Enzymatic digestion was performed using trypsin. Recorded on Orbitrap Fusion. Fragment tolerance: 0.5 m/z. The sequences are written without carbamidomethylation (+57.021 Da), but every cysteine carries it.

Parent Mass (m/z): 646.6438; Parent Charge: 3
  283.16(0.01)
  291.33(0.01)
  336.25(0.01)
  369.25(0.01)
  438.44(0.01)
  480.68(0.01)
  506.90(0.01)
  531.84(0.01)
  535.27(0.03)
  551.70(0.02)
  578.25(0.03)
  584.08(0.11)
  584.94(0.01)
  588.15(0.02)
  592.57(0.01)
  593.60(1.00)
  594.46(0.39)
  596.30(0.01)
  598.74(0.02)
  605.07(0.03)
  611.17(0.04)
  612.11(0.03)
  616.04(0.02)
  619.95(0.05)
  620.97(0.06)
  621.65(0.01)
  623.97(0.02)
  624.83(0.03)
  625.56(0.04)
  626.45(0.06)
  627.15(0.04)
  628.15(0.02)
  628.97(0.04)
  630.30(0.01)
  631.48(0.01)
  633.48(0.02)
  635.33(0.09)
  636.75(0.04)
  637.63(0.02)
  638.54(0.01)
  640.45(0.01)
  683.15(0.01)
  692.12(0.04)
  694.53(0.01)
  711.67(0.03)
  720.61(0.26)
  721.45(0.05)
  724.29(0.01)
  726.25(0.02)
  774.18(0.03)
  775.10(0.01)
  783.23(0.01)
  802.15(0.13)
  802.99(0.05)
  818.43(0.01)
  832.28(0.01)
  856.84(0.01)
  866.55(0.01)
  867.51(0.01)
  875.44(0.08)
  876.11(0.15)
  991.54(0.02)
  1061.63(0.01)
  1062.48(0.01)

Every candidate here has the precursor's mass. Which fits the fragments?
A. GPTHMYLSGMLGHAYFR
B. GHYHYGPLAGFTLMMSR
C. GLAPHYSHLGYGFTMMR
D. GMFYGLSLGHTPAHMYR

Answer: D
Matched b and y ion counts: 3 for A, 5 for B, 3 for C and 12 for D.

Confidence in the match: 99%
Interpreted peaks:
- 584.08: y15+++
- 626.45: y11-H2O++
- 635.33: y11++
- 692.12: y12++
- 720.61: y13++
- 774.18: y6
- 775.10: y6 iso1
- 802.15: y14++